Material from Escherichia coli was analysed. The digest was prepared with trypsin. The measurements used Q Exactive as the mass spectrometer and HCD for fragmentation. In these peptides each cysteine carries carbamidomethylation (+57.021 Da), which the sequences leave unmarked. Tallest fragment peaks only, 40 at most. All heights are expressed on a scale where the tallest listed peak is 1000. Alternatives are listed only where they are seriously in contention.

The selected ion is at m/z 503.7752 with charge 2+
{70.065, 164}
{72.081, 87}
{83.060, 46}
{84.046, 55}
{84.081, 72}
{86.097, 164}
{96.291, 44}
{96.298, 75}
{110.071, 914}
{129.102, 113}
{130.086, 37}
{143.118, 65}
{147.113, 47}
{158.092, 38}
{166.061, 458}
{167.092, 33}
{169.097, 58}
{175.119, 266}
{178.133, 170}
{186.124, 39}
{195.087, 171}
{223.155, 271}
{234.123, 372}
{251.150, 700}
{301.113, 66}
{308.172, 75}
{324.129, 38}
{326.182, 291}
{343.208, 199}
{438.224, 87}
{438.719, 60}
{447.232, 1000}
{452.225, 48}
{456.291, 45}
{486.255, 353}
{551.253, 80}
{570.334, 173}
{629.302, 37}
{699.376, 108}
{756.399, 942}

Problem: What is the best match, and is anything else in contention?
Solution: LHGENIPAR
Conf.: confident

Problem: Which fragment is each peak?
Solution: 175.119 = y1, 343.208 = y3, 456.291 = y4, 570.334 = y5, 699.376 = y6, 756.399 = y7, 447.232 = y8^2+, 251.150 = b2, 308.172 = b3, 551.253 = b5, 158.092 = y1-NH3, 326.182 = y3-NH3, 438.224 = y8-H2O^2+, 438.719 = y8-NH3^2+, 223.155 = a2, 167.092 = HG-CO internal, 169.097 = PA internal, 195.087 = HG internal, 301.113 = GEN internal, 324.129 = HGE internal, 70.065 = immonium P, 84.046 = immonium E-H2O, 86.097 = immonium L/I, 110.071 = immonium H

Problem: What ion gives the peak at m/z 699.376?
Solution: The peak at m/z 699.376 comes from y6, that is, the last 6 residues (ENIPAR), charge 1+.

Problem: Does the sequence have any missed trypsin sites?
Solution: Missed cleavages: none.

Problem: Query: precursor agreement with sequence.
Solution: The deviation from the calculated m/z of 503.7751 is +0.3 ppm.

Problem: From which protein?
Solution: DNA ligase (ligA, Q8XBL5), residues 159 to 167.